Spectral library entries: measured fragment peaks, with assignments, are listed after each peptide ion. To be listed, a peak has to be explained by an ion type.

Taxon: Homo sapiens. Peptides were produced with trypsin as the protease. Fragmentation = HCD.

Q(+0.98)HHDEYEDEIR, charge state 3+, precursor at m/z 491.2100
[110.072 0.07] imm. H; [136.076 0.73] imm. Y; [158.093 0.04] y1-NH3+; [175.120 0.24] y1+; [217.083 0.04] int(DE-CO)
[227.066 0.04] int(DE-H2O); [245.078 0.11] int(DE); [249.099 0.02] b2-H2O+; [253.094 0.08] int(HD); [265.119 0.05] int(EY-CO)
[271.177 0.02] y2-NH3+; [288.204 0.62] y2+; [293.114 0.09] int(EY); [382.137 0.05] int(HDE); [386.159 0.06] b3-H2O+
[399.236 0.08] y3-H2O+; [408.143 0.02] int(DEY); [417.247 0.32] y3+; [501.186 0.19] b4-H2O+; [514.265 0.02] y4-H2O+
[515.251 0.02] y4-NH3+; [519.194 0.05] b4+; [532.274 1.00] y4+; [630.229 0.54] b5-H2O+; [643.307 0.23] y5-H2O+
[648.243 0.09] b5+; [661.318 0.57] y5+; [793.294 0.16] b6-H2O+; [824.381 0.16] y6+
Certainty: very strong

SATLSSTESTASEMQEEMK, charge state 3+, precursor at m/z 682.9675
[101.071 0.28] imm. Q; [102.055 0.34] imm. E; [104.053 0.20] imm. M; [129.102 0.23] y1-H2O+; [130.086 0.18] y1-NH3+
[131.081 0.55] a2+; [147.112 0.48] y1+; [159.076 0.55] b2+; [173.128 0.73] int(LS-CO); [187.143 0.27] int(TL-CO)
[201.123 0.39] int(LS); [215.138 0.20] int(TL); [217.081 0.29] int(ES); [242.113 0.35] b3-H2O+; [258.108 0.14] int(QE)
[260.124 0.42] b3+; [278.152 0.23] y2+; [355.196 0.25] b4-H2O+; [387.148 0.16] int(QEE); [536.240 0.24] y4+
[664.294 0.32] y5+; [759.348 0.15] b8-H2O+; [795.335 0.57] y6+; [924.373 0.35] y7+; [1011.409 1.00] y8+
[1082.445 0.32] y9+
Certainty: very strong

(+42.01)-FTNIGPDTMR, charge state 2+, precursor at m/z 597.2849
[86.097 0.36] imm. L/I; [87.056 0.03] imm. N; [120.081 0.17] imm. F; [158.092 0.03] y1-NH3+; [162.091 1.00] a1+
[175.119 0.18] y1+; [198.087 0.03] int(TN-H2O); [216.098 0.06] int(TN); [263.139 0.12] a2+; [273.123 0.27] b2-H2O+
[291.134 0.07] b2+; [387.166 0.12] b3-H2O+; [405.177 0.05] b3+; [407.207 0.23] y3+; [619.287 0.14] y5+
[659.280 0.05] y6-NH3+; [676.308 0.48] y6+; [789.392 0.12] y7+; [886.405 0.05] y8-NH3+; [903.433 0.15] y8+
[1004.488 0.04] y9+
Certainty: very strong

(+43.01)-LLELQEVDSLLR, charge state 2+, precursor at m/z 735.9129
[101.071 0.05] imm. Q; [102.055 0.06] imm. E; [129.102 0.40] a1+; [157.097 0.73] b1+; [175.118 0.31] y1+
[199.180 0.15] int(LL-CO); [215.139 0.13] int(LE-CO); [225.123 0.05] int(LE-H2O); [227.175 0.19] int(LL); [242.149 0.11] int(LQ)
[242.186 0.07] a2+; [243.133 0.52] int(LE); [258.108 0.08] int(QE); [270.180 0.88] b2+; [288.202 0.17] y2+
[353.181 0.07] int(ELQ-H2O); [356.217 0.29] int(LEL); [371.188 0.10] int(ELQ); [399.222 1.00] b3+; [401.284 0.07] y3+
[471.254 0.06] y8-H2O++; [488.318 0.33] y4+; [512.307 0.18] b4+; [536.804 0.04] y9++; [603.344 0.41] y5+
[702.412 0.43] y6+; [769.406 0.08] b6+; [813.445 0.04] y7-H2O+; [831.455 0.64] y7+; [941.499 0.10] y8-H2O+
[942.486 0.18] y8-NH3+; [959.512 0.87] y8+; [1072.596 0.64] y9+; [1201.638 0.35] y10+; [1314.719 0.10] y11+
Certainty: very strong

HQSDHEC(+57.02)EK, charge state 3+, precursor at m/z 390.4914
[102.055 0.10] imm. E; [110.071 1.00] imm. H; [129.102 0.32] y1-H2O+; [130.086 0.20] y1-NH3+; [147.112 0.27] y1+
[249.096 0.06] b2-NH3+; [258.144 0.05] y2-H2O+; [266.124 0.12] b2+; [290.079 0.05] int(EC(+57.02)); [303.124 0.19] b5++
[351.646 0.13] y5++; [367.645 0.17] b6++; [384.488 0.17] p-H2O+++; [436.185 0.10] y3+; [447.659 0.13] b7++
[452.677 0.08] y7++; [468.182 0.22] b4+; [507.700 0.10] y8-H2O++; [508.192 0.17] y8-NH3++; [512.182 0.09] b8++
[516.705 0.05] y8++; [547.217 0.07] y4-H2O+; [565.225 0.14] y4+; [605.237 0.05] b5+
Certainty: very strong